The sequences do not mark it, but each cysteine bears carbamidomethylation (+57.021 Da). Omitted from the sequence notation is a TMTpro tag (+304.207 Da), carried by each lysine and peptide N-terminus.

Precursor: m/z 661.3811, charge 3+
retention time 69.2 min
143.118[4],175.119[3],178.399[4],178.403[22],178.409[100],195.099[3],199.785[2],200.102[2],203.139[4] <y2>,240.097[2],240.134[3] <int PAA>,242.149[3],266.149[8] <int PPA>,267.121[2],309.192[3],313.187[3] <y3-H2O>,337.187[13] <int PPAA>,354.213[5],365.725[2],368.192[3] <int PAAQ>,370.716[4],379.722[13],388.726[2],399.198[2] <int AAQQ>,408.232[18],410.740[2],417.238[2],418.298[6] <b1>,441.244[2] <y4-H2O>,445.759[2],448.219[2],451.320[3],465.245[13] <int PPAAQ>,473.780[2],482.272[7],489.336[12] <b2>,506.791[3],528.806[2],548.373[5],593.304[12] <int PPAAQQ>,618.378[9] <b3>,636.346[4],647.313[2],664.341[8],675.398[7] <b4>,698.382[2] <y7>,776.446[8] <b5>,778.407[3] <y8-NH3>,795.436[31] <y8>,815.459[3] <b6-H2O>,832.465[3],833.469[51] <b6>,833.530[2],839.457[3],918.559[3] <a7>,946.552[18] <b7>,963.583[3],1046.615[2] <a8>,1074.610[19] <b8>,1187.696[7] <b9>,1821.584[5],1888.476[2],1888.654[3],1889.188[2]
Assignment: LAEGTGLQIPPAAQQAL (0.99)
Monoisotopic mass: 1981.1169 Da
Share of listed intensity explained: 49%
Backbone bonds with an ion: 11 of 16
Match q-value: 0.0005
Source protein: RNA-binding protein 39 (RBM39, Q14498)
Protein positions: 363-379
Termini: one end was not made by the enzyme
Residues the ladder does not order: P11-Q15, A16-L17

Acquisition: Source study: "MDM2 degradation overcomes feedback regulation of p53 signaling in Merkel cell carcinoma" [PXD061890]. The sample originates from Homo sapiens. Enzyme used for proteolysis: trypsin. Fragmentation by HCD; spectra measured on Orbitrap Fusion Lumos.